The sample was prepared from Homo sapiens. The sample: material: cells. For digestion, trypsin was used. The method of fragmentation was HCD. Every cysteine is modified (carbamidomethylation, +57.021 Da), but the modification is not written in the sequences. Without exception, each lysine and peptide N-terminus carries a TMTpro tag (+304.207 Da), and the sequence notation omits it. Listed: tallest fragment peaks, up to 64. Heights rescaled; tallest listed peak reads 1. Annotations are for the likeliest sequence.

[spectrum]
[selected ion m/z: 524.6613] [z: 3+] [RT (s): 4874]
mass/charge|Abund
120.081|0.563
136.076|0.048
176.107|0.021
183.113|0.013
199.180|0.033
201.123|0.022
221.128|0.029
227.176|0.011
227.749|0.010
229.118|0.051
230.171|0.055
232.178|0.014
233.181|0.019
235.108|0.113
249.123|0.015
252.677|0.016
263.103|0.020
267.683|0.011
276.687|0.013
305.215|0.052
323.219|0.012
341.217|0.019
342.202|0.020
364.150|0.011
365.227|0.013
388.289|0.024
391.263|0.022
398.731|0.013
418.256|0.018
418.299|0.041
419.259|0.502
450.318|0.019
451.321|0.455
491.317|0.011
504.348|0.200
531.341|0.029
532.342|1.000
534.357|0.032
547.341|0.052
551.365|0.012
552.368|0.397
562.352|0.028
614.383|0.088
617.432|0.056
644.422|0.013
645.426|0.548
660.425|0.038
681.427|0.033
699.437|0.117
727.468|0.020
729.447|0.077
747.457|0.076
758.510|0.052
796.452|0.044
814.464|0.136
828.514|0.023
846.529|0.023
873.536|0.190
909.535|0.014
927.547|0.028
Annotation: y1+ +K = 451.32, y2+ +T = 552.37, y2++ = 276.69, y3+ +F = 699.44, y4+ +D = 814.46, y5+ +I = 927.55, b1+ +N = 419.26, b2+ +I = 532.34, b3+ +L = 645.43, b4+ +I = 758.51, b5+ +D = 873.54, y2-H2O+ = 534.36, y2-H2O++ = 267.68, y3-H2O+ = 681.43, y3-H2O++ = 341.22, y4-H2O+ = 796.45, y4-H2O++ = 398.73, y5-H2O+ = 909.54, a1+ = 391.26, a2+ = 504.35, a3+ = 617.43, int(IL-CO) = 199.18, int(ID-CO) = 201.12, int(FT-CO) = 221.13, int(IL) = 227.18, int(ID) = 229.12, int(DF-CO) = 235.11, int(FT) = 249.12, int(DF) = 263.10, int(LID) = 342.20, int(DFT) = 364.15, imm. F = 120.08, whole tag = 305.22
Assignment: NILIDFTK
Estimated probability: 0.99
Modifications: only the fixed ones
Mass error: +2.6 ppm
Bond coverage: 7 of 7
Residues the ladder does not order: none
Another precursor seems to contribute: LELSVLYK (3+), giving b2+ = 547.34, y2+ = 614.38, b3+ = 660.43, y3+ = 727.47, b4+ = 747.46, b5+ = 846.53